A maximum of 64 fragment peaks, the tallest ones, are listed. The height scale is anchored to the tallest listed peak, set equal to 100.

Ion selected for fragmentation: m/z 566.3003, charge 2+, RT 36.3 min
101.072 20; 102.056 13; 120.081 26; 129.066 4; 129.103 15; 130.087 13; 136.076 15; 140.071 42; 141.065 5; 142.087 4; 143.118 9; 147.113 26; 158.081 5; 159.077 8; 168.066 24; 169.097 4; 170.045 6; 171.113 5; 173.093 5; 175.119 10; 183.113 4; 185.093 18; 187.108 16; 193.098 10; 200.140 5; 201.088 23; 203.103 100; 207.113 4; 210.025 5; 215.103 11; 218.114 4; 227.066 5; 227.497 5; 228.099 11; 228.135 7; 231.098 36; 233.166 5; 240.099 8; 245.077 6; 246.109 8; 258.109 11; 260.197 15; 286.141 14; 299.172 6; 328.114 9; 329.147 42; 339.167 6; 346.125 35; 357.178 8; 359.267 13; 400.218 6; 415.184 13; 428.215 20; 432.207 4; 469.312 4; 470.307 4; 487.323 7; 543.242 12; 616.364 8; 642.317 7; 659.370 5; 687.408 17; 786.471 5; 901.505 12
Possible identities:
  TEDVAEQVIK 0.99
Modifications: none; Molecular formula: C48H82N12O19; Monoisotopic mass: 1130.5819 Da; Precursor mass error: +3.6 ppm; Explained intensity: 54%; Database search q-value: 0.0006; Source protein: Surfeit locus protein 4 homolog (Surf4, O18405); Position in protein: 11-20; Order not shown by the fragments: T1-E2
Fragment matches:
101.072 20 <imm Q>; 102.056 13 <imm E>; 120.081 26 <unknown>; 129.066 4 <unknown>; 129.103 15 <y1-H2O>; 130.087 13 <y1-NH3>; 136.076 15 <unknown>; 140.071 42 <unknown>; 141.065 5 <unknown>; 142.087 4 <unknown>; 143.118 9 <unknown>; 147.113 26 <y1>; 158.081 5 <unknown>; 159.077 8 <unknown>; 168.066 24 <unknown>; 169.097 4 <unknown>; 170.045 6 <unknown>; 171.113 5 <unknown>; 173.093 5 <unknown>; 175.119 10 <unknown>; 183.113 4 <unknown>; 185.093 18 <unknown>; 187.108 16 <unknown>; 193.098 10 <unknown>; 200.140 5 <unknown>; 201.088 23 <unknown>; 203.103 100 <a2>; 207.113 4 <unknown>; 210.025 5 <unknown>; 215.103 11 <unknown>; 218.114 4 <unknown>; 227.066 5 <unknown>; 227.497 5 <unknown>; 228.099 11 <unknown>; 228.135 7 <unknown>; 231.098 36 <b2>; 233.166 5 <unknown>; 240.099 8 <unknown>; 245.077 6 <unknown>; 246.109 8 <unknown>; 258.109 11 <unknown>; 260.197 15 <y2>; 286.141 14 <int DVA>; 299.172 6 <unknown>; 328.114 9 <b3-H2O>; 329.147 42 <int AEQ>; 339.167 6 <int EQV-H2O>; 346.125 35 <b3>; 357.178 8 <int EQV>; 359.267 13 <y3>; 400.218 6 <unknown>; 415.184 13 <int EDVA>; 428.215 20 <int VAEQ>; 432.207 4 <unknown>; 469.312 4 <y4-H2O>; 470.307 4 <unknown>; 487.323 7 <y4>; 543.242 12 <unknown>; 616.364 8 <y5>; 642.317 7 <unknown>; 659.370 5 <unknown>; 687.408 17 <y6>; 786.471 5 <y7>; 901.505 12 <y8>

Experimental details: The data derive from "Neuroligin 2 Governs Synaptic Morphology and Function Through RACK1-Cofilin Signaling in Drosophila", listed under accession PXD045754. Source species: Drosophila melanogaster. Proteins were proteolysed with trypsin. Mass spectrometer: Q Exactive. Fragmentation method: HCD.